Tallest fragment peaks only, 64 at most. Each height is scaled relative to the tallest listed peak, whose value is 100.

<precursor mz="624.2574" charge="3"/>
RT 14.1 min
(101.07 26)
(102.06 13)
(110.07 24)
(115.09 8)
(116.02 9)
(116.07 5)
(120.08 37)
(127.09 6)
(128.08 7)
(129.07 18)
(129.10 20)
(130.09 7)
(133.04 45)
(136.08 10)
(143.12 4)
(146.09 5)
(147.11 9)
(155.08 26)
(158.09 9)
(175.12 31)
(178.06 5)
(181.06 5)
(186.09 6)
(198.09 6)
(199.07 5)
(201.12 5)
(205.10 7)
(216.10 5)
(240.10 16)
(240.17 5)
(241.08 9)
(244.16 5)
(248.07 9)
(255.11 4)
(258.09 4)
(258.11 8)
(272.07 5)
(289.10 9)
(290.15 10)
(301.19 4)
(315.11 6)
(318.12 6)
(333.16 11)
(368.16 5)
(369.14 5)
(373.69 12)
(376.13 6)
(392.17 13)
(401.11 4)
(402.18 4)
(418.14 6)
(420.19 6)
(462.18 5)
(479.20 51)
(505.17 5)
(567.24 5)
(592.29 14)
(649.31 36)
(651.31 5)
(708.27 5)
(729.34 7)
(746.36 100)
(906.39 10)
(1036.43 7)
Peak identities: 175.12 (y1+); 392.17 (y3+); 479.20 (y4+); 592.29 (y5+); 649.31 (y6+); 746.36 (y7+); 373.69 (y7++); 906.39 (y8+); 205.10 (b2+); 333.16 (b3+); 420.19 (b4+); 708.27 (b6+); 158.09 (y1-NH3+); 318.12 (y2-NH3+); 462.18 (y4-NH3+); 729.34 (y7-NH3+); 127.09 (internal PG-CO); 155.08 (internal PG); 186.09 (internal GQ); 198.09 (internal QS-H2O); 201.12 (internal IS); 216.10 (internal QS); 248.07 (internal SC[Carbamidomethyl]); 258.09 (internal C[Carbamidomethyl]P); 289.10 (internal C[Carbamidomethyl]Q); 315.11 (internal C[Carbamidomethyl]PG); 376.13 (internal QSC[Carbamidomethyl]); 418.14 (internal C[Carbamidomethyl]QE); 505.17 (internal SC[Carbamidomethyl]QE); 101.07 (immonium Q); 102.06 (immonium E); 120.08 (immonium F); 133.04 (immonium C(cam))
Top candidate: FGQSC[Carbamidomethyl]QEQC[Carbamidomethyl]PGISGC[Carbamidomethyl]R, high, 99%
Modifications: carbamidomethylation on C5, carbamidomethylation on C9 and carbamidomethylation on C15 | Backbone bonds with an ion: 11 of 15 | From protein: Tyrosine-protein kinase receptor Tie-1 (TIE1, P35590) | Location: 264-279 | Stretches of unproven order: F1-G2, C5-Q6, E7-Q8, G14-C15

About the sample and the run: Taxon: Homo sapiens. Recorded for this sample: strain: human umbilical vein endothelial cells (HUVEC); material: cell culture supernatant; extract: secreted proteins; treatment: untreated control; method: data-dependent LC-MS/MS, Q Exactive, label-free. Proteolysis was carried out with trypsin. These are HCD spectra.